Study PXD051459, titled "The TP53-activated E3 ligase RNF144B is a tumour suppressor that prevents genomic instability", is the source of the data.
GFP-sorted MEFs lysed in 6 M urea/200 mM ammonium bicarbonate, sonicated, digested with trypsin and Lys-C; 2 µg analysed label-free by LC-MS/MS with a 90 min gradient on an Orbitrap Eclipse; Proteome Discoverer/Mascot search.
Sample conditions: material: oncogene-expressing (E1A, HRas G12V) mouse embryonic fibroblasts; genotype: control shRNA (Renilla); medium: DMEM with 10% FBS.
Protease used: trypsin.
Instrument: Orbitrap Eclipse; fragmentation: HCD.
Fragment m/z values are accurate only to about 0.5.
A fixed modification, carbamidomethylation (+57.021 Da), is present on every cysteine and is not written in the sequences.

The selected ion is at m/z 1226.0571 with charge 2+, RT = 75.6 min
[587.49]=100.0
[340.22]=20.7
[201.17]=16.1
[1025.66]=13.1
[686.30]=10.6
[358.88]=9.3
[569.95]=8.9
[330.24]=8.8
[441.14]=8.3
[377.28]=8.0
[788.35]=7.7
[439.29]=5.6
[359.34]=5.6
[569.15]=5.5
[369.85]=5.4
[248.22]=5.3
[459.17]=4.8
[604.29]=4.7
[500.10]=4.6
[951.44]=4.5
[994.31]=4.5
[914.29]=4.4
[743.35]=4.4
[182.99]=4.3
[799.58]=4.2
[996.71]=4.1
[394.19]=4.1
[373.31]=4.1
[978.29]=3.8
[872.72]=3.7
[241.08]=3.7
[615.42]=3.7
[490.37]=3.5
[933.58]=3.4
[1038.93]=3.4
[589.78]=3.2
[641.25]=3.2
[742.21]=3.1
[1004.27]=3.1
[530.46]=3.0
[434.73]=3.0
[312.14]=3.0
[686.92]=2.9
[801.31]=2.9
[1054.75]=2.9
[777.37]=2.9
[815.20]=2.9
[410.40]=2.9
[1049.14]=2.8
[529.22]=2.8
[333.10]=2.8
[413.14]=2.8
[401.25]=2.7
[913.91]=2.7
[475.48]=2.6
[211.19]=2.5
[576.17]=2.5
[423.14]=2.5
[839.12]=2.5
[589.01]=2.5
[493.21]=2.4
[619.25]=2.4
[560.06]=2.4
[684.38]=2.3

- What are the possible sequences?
  TVEAEEEYAEDCPELVPIETK [very high]

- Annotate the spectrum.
  - 248.22: y2
- 377.28: y3
- 490.37: y4
- 587.49: y5
- 686.30: y6
- 799.58: y7
- 1025.66: y9
- 201.17: b2
- 330.24: b3
- 401.25: b4
- 788.35: b7
- 951.44: b8
- 359.34: y3-H2O
- 312.14: b3-H2O
- 641.25: b6-H2O
- 373.31: a4

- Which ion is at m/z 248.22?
  The peak at m/z 248.22 is y2: the last 2 residues (TK), charge 1+.

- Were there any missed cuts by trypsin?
  The peptide contains none.